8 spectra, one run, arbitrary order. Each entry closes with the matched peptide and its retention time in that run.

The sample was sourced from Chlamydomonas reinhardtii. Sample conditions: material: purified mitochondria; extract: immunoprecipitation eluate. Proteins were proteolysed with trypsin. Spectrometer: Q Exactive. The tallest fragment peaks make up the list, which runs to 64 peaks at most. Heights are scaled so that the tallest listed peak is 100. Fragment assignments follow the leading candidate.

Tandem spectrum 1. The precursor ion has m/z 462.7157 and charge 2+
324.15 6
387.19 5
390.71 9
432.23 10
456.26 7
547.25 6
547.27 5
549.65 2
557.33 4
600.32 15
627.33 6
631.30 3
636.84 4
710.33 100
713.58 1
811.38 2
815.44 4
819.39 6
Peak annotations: y3 = 432.23; y4 = 547.27; y5 = 710.33
Proposed sequence: DVYDWAR
P(correct): 95%
Next best: -
tR = 31.6 min

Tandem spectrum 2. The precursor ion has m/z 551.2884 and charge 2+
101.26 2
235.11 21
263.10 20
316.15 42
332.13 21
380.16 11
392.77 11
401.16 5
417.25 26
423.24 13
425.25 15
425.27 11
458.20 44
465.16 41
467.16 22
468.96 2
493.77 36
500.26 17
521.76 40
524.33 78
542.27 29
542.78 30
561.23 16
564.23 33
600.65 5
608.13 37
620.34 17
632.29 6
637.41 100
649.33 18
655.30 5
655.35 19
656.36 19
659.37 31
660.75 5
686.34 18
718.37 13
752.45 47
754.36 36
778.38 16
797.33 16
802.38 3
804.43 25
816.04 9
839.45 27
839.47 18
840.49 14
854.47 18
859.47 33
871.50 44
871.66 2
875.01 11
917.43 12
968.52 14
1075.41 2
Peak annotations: a2 = 235.11; b2 = 263.10; SDI internal = 316.15; b3-H2O = 332.13; y3 = 425.27; b4 = 465.16; y8++ = 493.77; y4 = 524.33; prec-NH3++ = 542.78; y5 = 637.41; y6 = 752.45; y7 = 839.47; y8-H2O = 968.52
Proposed sequence: DFSDIVLHR
P(correct): 99%
Next best: -
tR = 42.7 min

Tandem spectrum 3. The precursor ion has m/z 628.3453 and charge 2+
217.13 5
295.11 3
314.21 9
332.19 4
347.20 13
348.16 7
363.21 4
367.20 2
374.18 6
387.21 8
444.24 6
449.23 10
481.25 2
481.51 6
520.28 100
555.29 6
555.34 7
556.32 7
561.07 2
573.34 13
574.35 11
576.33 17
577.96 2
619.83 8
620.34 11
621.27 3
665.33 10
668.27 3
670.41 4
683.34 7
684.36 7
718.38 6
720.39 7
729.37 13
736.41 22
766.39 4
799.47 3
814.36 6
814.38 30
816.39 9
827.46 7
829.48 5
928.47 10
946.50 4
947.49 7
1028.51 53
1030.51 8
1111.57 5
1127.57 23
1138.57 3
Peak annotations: MY internal = 295.11; VTI internal = 314.21; y4 = 520.28; b9++ = 555.29; b5-H2O = 555.34; b5-NH3 = 556.32; b5 = 573.34; prec-NH3++ = 619.83; y5-H2O = 665.33; y5 = 683.34; b6 = 736.41; y6 = 814.38; y8 = 1028.51
Proposed sequence: KVTIMYPFEK
P(correct): 99%
Next best: -
tR = 45.8 min

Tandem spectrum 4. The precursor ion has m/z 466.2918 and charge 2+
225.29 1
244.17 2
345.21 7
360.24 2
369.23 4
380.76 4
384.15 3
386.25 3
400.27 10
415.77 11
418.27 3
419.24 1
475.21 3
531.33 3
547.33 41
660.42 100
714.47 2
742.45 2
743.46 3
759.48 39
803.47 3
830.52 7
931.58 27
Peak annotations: y2 = 244.17; y3 = 400.27; y7++ = 415.77; y4 = 547.33; y5 = 660.42; y6-NH3 = 742.45; y6 = 759.48; y7 = 830.52; prec = 931.58
Proposed sequence: TAVLFRPK
P(correct): 99%
Next best: -
tR = 21.5 min

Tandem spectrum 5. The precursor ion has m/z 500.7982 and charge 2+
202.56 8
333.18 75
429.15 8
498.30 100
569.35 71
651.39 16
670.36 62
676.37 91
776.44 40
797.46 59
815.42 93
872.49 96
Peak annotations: y3 = 333.18; b5 = 569.35; b6-NH3 = 651.39; y6 = 676.37; b7 = 797.46; y8 = 872.49
Proposed sequence: KPVMIVEGK
P(correct): 99%
Next best: -
tR = 16.0 min

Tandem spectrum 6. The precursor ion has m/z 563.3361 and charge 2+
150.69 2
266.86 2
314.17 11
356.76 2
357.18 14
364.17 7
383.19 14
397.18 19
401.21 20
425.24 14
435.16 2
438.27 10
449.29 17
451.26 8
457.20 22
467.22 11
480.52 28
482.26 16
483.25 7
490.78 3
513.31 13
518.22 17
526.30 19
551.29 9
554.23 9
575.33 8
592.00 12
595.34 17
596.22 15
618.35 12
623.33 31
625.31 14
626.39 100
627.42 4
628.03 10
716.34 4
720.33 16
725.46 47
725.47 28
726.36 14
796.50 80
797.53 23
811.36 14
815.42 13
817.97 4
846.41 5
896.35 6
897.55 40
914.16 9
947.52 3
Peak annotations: b4-H2O = 383.19; b4 = 401.21; y4-NH3 = 425.24; y9++ = 449.29; b5-H2O = 482.26; y5 = 513.31; b6-H2O = 595.34; y6 = 626.39; y7 = 725.47; y8 = 796.50; y9 = 897.55
Proposed sequence: DLTAVLAPGLR
P(correct): 99%
Next best: -
tR = 60.5 min

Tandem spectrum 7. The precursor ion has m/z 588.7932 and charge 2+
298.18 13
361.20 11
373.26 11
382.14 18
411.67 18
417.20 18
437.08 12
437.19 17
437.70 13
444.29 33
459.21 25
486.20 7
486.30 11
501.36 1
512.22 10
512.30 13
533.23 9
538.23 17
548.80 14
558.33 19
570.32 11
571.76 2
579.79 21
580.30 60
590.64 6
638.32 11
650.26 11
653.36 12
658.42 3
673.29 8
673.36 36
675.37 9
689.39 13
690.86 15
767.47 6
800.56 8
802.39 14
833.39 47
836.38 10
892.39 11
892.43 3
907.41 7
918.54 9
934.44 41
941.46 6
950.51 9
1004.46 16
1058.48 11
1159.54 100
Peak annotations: y3 = 373.26; y7++ = 417.20; y4 = 444.29; y8-NH3++ = 459.21; b4-H2O = 486.20; y5 = 558.33; prec-H2O++ = 579.79; y6 = 673.36; y7 = 833.39; y8 = 934.44
Proposed sequence: ELTC(+57.02)DNAVVR
P(correct): 99%
Next best: -
tR = 16.5 min

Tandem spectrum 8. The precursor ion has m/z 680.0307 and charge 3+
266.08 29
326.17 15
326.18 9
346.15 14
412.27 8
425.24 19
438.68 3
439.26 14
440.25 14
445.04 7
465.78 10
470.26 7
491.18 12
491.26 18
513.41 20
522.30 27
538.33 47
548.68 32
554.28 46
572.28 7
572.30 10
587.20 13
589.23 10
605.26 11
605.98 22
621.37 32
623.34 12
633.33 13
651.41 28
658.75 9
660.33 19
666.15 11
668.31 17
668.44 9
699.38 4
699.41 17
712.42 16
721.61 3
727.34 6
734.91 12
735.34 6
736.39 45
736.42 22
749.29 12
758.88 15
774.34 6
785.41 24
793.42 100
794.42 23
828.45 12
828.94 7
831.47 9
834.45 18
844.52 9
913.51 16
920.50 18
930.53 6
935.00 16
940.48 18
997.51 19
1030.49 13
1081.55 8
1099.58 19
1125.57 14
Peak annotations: b4 = 425.24; PVEI internal = 439.26; y4 = 522.30; b5 = 538.33; y10-H2O++ = 554.28; y5 = 621.37; b6 = 651.41; PVEIIF internal = 699.41; y7 = 793.42; b8 = 913.51; y8 = 940.48; y9 = 997.51; b10-NH3 = 1081.55; y10 = 1125.57
Proposed sequence: VPVEIIFDQGFGDVFVTR
P(correct): 99%
Next best: -
tR = 76.2 min